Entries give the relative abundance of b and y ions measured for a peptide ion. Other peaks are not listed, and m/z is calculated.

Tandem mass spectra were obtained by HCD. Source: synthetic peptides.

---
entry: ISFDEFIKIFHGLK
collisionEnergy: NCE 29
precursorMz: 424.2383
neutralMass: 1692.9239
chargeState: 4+
mass: [673.877, 842.525, 601.346, 714.430, 955.609, 551.842, 454.277, 616.364, 147.113, 201.120, 201.123, 747.411, 317.218]
height: [100.0, 52.4, 38.4, 33.8, 26.1, 23.6, 23.4, 21.4, 21.2, 20.2, 20.2, 20.1, 19.7]
ann: ["y_11++", "y_7+", "y_5+", "y_6+", "y_8+", "y_9++", "y_4+", "y_10++", "y_1+", "y_5+++", "b_2+", "y_12++", "y_3+"]

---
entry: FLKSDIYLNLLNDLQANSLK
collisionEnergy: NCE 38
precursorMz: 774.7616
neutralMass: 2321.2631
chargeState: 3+
mass: [147.113, 1002.521, 867.461, 532.309, 704.398, 1094.588, 260.197, 461.272, 261.160, 980.545, 347.229, 1115.605, 888.479, 773.452, 660.367, 931.507, 591.314, 717.903, 604.340]
height: [100.0, 85.9, 80.5, 79.6, 69.2, 58.0, 56.9, 55.6, 51.6, 46.2, 45.4, 43.1, 36.9, 34.9, 32.4, 15.8, 14.3, 9.5, 9.4]
ann: ["y_1+", "y_9+", "b_7+", "y_5+", "b_6+", "b_9+", "y_2+", "y_4+", "b_2+", "b_8+", "y_3+", "y_10+", "y_8+", "y_7+", "y_6+", "b_16++", "b_5+", "b_12++", "b_10++"]

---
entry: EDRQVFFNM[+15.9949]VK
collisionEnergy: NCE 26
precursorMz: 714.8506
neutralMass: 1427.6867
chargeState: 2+
mass: [592.816, 650.329, 592.264, 147.113, 775.373, 518.746, 628.305, 922.442, 1183.520, 1036.485, 246.181, 801.396, 1282.589, 507.260, 401.178, 654.328, 393.217, 641.798, 1028.523, 529.237]
height: [100.0, 99.7, 95.0, 63.4, 57.4, 55.4, 55.3, 49.0, 47.9, 47.8, 40.9, 38.8, 37.1, 33.8, 25.3, 21.9, 17.2, 11.2, 10.2, 7.3]
ann: ["y_9++", "y_10++", "b_9++", "y_1+", "b_6+", "b_8++", "b_5+", "b_7+", "b_9+", "b_8+", "y_2+", "y_6+", "b_10+", "y_4+", "b_3+", "y_5+", "y_3+", "b_10++", "y_8+", "b_4+"]

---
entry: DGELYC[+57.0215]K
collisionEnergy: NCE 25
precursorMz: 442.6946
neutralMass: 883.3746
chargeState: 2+
mass: [470.207, 583.291, 302.098, 307.143, 173.056, 712.333, 769.355, 147.113, 415.182, 292.149, 578.246, 385.181, 738.276, 356.670]
height: [100.0, 81.4, 48.1, 44.5, 34.9, 28.7, 23.1, 19.8, 10.6, 5.4, 3.0, 2.0, 1.8, 0.7]
ann: ["y_3+", "y_4+", "b_3+", "y_2+", "b_2+", "y_5+", "y_6+", "y_1+", "b_4+", "y_4++", "b_5+", "y_6++", "b_6+", "y_5++"]

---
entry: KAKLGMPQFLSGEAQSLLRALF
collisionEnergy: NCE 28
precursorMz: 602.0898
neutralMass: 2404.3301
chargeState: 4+
mass: [694.374, 619.393, 819.509, 166.086, 729.892, 732.477, 709.730, 557.826, 686.051, 629.852, 506.309, 501.284, 793.922, 601.342, 837.438, 629.380, 427.749, 558.628, 279.170, 947.567, 366.742, 486.931, 1064.091, 463.252, 893.980, 1001.560, 854.492, 410.258, 747.424, 1114.644, 474.287, 363.720, 200.139, 372.220, 702.896, 350.207, 328.234, 441.318, 310.200, 509.806, 315.194]
height: [100.0, 84.7, 79.2, 52.1, 51.8, 34.4, 33.3, 25.9, 24.7, 22.1, 22.1, 21.4, 21.2, 21.1, 15.4, 12.4, 11.3, 9.4, 9.2, 7.2, 5.2, 4.6, 4.5, 4.2, 4.2, 4.1, 3.4, 3.1, 2.7, 2.6, 2.6, 2.4, 2.2, 1.8, 1.8, 1.5, 1.3, 1.3, 1.2, 1.1, 1.0]
ann: ["b_13++", "y_5+", "y_7+", "y_1+", "b_14++", "y_6+", "b_20+++", "b_10++", "b_19+++", "b_12++", "y_4+", "b_9++", "b_15++", "b_11++", "b_16++", "b_6+", "b_8++", "b_16+++", "y_2+", "y_8+", "y_6++", "b_14+++", "b_20++", "b_13+++", "b_17++", "b_9+", "b_8+", "y_7++", "b_21+++", "b_10+", "y_8++", "b_7++", "b_2+", "b_10+++", "y_13++", "y_3+", "b_3+", "b_4+", "y_5++", "y_9++", "b_6++"]

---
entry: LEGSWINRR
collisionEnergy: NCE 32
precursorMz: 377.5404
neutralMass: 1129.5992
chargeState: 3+
mass: [444.744, 509.265, 175.119, 416.233, 372.717, 243.134, 279.677, 558.347, 331.220, 223.135, 744.426, 831.458, 166.114]
height: [100.0, 69.9, 24.5, 8.4, 8.4, 5.9, 4.0, 3.0, 1.6, 1.1, 0.8, 0.4, 0.3]
ann: ["y_7++", "y_8++", "y_1+", "y_6++", "y_5++", "b_2+", "y_4++", "y_4+", "y_2+", "y_3++", "y_5+", "y_6+", "y_2++"]

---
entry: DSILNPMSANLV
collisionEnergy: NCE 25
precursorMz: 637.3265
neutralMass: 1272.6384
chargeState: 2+
mass: [731.376, 316.150, 118.086, 1043.483, 429.234, 771.371, 503.282, 231.170, 845.419, 929.440, 203.066, 858.403]
height: [100.0, 54.4, 54.0, 46.7, 37.4, 34.5, 32.6, 32.1, 19.4, 13.1, 8.4, 4.9]
ann: ["y_7+", "b_3+", "y_1+", "b_10+", "b_4+", "b_7+", "y_5+", "y_2+", "y_8+", "b_9+", "b_2+", "b_8+"]

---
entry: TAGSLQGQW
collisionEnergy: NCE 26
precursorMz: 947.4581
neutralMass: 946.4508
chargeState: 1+
mass: [743.368, 558.288, 518.236, 615.310, 775.373, 430.230, 631.320, 317.146, 333.156, 390.177, 718.352, 230.114, 205.097, 846.410, 173.092]
height: [100.0, 86.1, 79.9, 39.9, 37.8, 32.2, 27.9, 19.9, 18.9, 12.4, 10.6, 6.6, 6.0, 5.4, 2.7]
ann: ["b_8+", "b_6+", "y_4+", "b_7+", "y_7+", "b_5+", "y_5+", "b_4+", "y_2+", "y_3+", "y_6+", "b_3+", "y_1+", "y_8+", "b_2+"]

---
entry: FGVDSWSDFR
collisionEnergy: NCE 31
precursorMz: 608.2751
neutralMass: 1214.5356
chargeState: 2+
mass: [912.385, 322.187, 797.358, 205.097, 1068.474, 710.326, 524.246, 1011.453, 419.193, 894.363, 304.166, 175.119, 437.214, 506.225, 506.230, 779.336]
height: [100.0, 62.3, 55.9, 47.3, 44.9, 36.1, 27.0, 18.4, 12.1, 11.4, 8.7, 7.2, 5.9, 4.7, 4.7, 4.3]
ann: ["y_7+", "y_2+", "y_6+", "b_2+", "y_9+", "y_5+", "y_4+", "y_8+", "b_4+", "b_8+", "b_3+", "y_1+", "y_3+", "b_5+", "y_8++", "b_7+"]

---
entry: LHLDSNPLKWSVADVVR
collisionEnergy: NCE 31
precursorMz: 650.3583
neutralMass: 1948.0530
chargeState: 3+
mass: [931.500, 251.150, 745.420, 849.962, 680.336, 1059.595, 890.473, 559.320, 658.388, 793.420, 373.256, 364.234, 777.389, 735.907, 635.369, 530.301, 175.119, 488.283, 479.261, 389.198, 1269.731, 918.492, 1018.568, 602.827, 566.293, 646.343, 1172.679, 692.391, 340.672, 274.187, 788.910, 466.253, 586.843]
height: [100.0, 68.4, 64.2, 64.1, 54.6, 29.2, 22.2, 22.2, 19.8, 17.4, 17.1, 14.3, 14.1, 13.2, 12.6, 10.7, 9.7, 7.6, 5.4, 5.0, 4.6, 4.3, 3.7, 3.3, 3.2, 2.8, 2.7, 2.4, 2.1, 1.7, 1.4, 1.3, 0.5]
ann: ["y_8+", "b_2+", "y_7+", "y_15++", "b_6+", "y_9+", "b_8+", "y_5+", "y_6+", "y_14++", "y_3+", "b_3+", "b_7+", "y_13++", "y_11++", "y_9++", "y_1+", "y_4+", "b_4+", "b_7++", "y_11+", "y_16++", "b_9+", "b_10++", "b_5+", "b_11++", "y_10+", "y_12++", "b_6++", "y_2+", "b_14++", "y_8++", "y_10++"]

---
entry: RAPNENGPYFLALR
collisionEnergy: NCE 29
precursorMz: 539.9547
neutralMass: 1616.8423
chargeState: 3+
mass: [619.393, 472.324, 359.240, 782.456, 739.348, 440.258, 879.509, 568.284, 175.119, 439.241, 682.327, 370.178, 228.146, 936.530, 288.203, 999.464, 284.646, 1050.573, 236.666]
height: [100.0, 74.0, 52.5, 44.7, 43.9, 38.6, 35.6, 34.0, 29.6, 23.9, 23.6, 20.4, 15.5, 15.1, 11.6, 8.7, 4.0, 3.5, 2.6]
ann: ["y_5+", "y_4+", "y_3+", "y_6+", "b_7+", "y_7++", "y_7+", "b_5+", "y_1+", "b_4+", "b_6+", "b_7++", "b_2+", "y_8+", "y_2+", "b_9+", "b_5++", "y_9+", "y_4++"]

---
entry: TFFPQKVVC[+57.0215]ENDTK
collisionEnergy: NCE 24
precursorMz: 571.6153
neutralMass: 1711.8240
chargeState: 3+
mass: [732.861, 659.327, 249.123, 766.304, 396.192, 248.160, 865.372, 610.801, 806.395, 964.440, 1092.535, 848.466, 147.113, 606.273, 546.771, 424.737, 749.398, 383.655, 477.230]
height: [100.0, 91.4, 37.8, 8.6, 6.7, 6.7, 4.5, 4.0, 3.3, 3.0, 2.5, 1.8, 1.7, 0.9, 0.6, 0.6, 0.6, 0.6, 0.5]
ann: ["y_12++", "y_11++", "b_2+", "y_6+", "b_3+", "y_2+", "y_7+", "y_10++", "y_13++", "y_8+", "y_9+", "b_7+", "y_1+", "y_5+", "y_9++", "b_7++", "b_6+", "y_6++", "y_4+"]

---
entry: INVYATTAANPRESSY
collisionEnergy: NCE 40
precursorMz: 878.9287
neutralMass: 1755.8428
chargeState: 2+
mass: [228.134, 738.342, 1267.591, 1196.554, 327.203, 1095.506, 923.422, 994.459, 1430.655, 852.385, 182.081, 1529.723, 641.289]
height: [100.0, 27.8, 23.7, 20.1, 17.4, 15.7, 15.0, 14.7, 12.7, 9.6, 3.7, 3.0, 1.8]
ann: ["b_2+", "y_6+", "y_12+", "y_11+", "b_3+", "y_10+", "y_8+", "y_9+", "y_13+", "y_7+", "y_1+", "y_14+", "y_5+"]

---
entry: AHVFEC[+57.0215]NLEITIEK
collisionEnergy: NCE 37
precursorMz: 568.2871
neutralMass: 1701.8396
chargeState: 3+
mass: [308.172, 209.103, 584.283, 490.287, 603.371, 276.155, 732.414, 455.240, 858.356, 389.239, 147.113, 744.313, 971.440, 845.498, 292.645, 372.660]
height: [100.0, 81.7, 52.8, 50.7, 47.8, 43.9, 37.5, 35.9, 33.3, 33.3, 28.6, 17.6, 8.8, 8.1, 3.0, 2.2]
ann: ["b_3+", "b_2+", "b_5+", "y_4+", "y_5+", "y_2+", "y_6+", "b_4+", "b_7+", "y_3+", "y_1+", "b_6+", "b_8+", "y_7+", "b_5++", "b_6++"]